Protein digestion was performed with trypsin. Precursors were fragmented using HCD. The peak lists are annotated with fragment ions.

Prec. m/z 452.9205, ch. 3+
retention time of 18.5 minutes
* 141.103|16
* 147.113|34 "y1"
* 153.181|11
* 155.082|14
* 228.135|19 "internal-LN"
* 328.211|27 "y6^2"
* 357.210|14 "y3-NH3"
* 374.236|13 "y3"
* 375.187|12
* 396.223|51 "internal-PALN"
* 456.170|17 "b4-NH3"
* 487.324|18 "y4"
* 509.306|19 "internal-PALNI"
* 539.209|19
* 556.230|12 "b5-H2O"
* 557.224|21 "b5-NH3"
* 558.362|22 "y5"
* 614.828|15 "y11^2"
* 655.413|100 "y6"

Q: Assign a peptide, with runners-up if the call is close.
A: {"KDDNTKPALNIK": "firm, 99%"}

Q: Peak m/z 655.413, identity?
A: Peak m/z 655.413 -> y6: the last 6 residues (PALNIK), charge 1+.